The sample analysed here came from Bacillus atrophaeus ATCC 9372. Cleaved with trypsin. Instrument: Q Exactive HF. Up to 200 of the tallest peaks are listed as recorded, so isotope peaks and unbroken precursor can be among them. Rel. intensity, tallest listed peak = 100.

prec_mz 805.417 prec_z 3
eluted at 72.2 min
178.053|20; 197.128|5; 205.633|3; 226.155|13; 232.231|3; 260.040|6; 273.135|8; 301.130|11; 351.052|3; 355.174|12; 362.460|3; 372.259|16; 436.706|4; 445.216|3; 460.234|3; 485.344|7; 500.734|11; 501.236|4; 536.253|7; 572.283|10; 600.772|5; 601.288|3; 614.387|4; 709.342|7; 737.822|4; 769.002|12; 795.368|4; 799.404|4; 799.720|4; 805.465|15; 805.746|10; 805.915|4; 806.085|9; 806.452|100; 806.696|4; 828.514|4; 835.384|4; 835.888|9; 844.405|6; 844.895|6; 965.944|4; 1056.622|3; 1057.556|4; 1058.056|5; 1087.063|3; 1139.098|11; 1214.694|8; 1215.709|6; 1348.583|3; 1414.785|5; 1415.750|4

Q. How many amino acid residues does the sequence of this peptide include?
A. 21 amino acid residues.

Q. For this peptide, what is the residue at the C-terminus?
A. Residue: lysine (K).

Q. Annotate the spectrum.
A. internal PK (226.16) | a2 (273.14) | b2 (301.13) | b6²⁺ (355.17) | y3 (372.26) | b7²⁺ (436.71) | y4 (485.34) | b8²⁺ (500.73) | b8²⁺+i (501.24) | b9²⁺ (536.25) | b5 (572.28) | b10²⁺ (600.77) | y5 (614.39) | b6 (709.34) | precursor-H2O³⁺ (799.40) | y7 (828.51) | b15-H2O²⁺ (835.38) | y9 (1056.62) | y19²⁺ (1057.56) | y19²⁺+i (1058.06) | y20²⁺ (1139.10) | y11 (1214.69) | y13 (1414.79)

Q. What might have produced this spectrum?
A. HYSALHYQAEGTDLTIELPKK
Probability: 0.99

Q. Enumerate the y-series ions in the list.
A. y3, y4, y5, y7, y9, y11, y13, y19 and y20.

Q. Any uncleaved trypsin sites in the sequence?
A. The count is 1, after K20.

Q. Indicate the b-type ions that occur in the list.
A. b2, b5, b6, b7, b8, b9 and b10.